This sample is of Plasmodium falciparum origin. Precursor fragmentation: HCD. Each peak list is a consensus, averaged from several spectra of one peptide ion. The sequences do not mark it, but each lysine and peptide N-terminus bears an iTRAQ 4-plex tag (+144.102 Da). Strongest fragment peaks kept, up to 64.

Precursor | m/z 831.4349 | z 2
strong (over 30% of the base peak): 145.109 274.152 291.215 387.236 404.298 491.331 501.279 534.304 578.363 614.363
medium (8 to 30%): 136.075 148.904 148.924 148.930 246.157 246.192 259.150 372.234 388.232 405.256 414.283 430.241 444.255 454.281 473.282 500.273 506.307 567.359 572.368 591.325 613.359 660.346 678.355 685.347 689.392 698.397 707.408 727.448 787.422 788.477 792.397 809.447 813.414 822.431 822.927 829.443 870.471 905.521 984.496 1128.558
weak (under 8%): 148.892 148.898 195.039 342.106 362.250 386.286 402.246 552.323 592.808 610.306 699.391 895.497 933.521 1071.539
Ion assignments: y1 +K at 291.215, y2 +L at 404.298, y3 +S at 491.331, y4 +S at 578.363, y5 +E at 707.408, y6 +Y at 870.471, y8 +SN at 1071.539, y9 +G at 1128.558, b1 +E at 274.152, b2 +I at 387.236, b3 +F at 534.304, b4 +G at 591.325, b5 +S at 678.355, b6 +N at 792.397, y2-H2O at 386.286, y5-H2O at 689.392, b5-H2O at 660.346, a1 at 246.157, a3 at 506.307, precursor-H2O(2+) at 822.431, precursor-NH3(2+) at 822.927, Imm-Y at 136.075, tag ion at 145.109, b2 isotope at 388.232
Sequence: EIFGSNYESSLK
Confidence in the match: 99%
Chemical formula: C69[13C]6H116N16[15N]2O24
Calculated monoisotopic mass: 1660.8552 Da
Explained intensity: 55%